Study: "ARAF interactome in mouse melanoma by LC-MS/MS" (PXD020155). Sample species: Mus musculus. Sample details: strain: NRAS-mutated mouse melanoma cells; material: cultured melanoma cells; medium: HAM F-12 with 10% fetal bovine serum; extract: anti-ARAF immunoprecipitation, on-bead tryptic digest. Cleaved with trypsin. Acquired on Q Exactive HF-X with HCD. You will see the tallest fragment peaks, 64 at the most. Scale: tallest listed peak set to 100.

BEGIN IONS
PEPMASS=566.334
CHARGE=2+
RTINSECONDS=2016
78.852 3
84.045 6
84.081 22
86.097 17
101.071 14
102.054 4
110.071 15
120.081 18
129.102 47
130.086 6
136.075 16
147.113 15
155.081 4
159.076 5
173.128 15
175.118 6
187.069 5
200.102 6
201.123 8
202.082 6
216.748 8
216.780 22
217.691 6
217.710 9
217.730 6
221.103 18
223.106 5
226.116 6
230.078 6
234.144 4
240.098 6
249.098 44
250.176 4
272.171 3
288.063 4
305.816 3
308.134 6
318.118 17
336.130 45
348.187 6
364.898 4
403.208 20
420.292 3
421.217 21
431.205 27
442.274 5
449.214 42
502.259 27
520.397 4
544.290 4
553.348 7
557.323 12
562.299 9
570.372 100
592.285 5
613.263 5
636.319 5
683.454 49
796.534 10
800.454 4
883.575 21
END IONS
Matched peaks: 147.113 -> y1; 570.372 -> y5; 683.454 -> y6; 796.534 -> y7; 883.575 -> y8; 249.098 -> b2; 336.130 -> b3; 449.214 -> b4; 562.299 -> b5; 129.102 -> y1-H2O; 130.086 -> y1-NH3; 553.348 -> y5-NH3; 318.118 -> b3-H2O; 431.205 -> b4-H2O; 544.290 -> b5-H2O; 84.045 -> a1; 221.103 -> a2; 308.134 -> a3; 421.217 -> a4; 173.128 -> int. SI-CO; 201.123 -> int. SI; 84.081 -> imm. K-NH3; 86.097 -> imm. L/I; 101.071 -> imm. Q; 110.071 -> imm. H
Assignment: [Gln->pyro-Glu]-QHSILPARVK (secure, 99%)
PTMs: cyclisation to pyroglutamate on the N-terminus
Chemical formula: C51H86N16O13
Calculated mass: 1130.6560 Da
Species: Mus musculus
Measured neutral mass: 1130.653 Da
Order not shown by the fragments: Q1-H2, P6-V9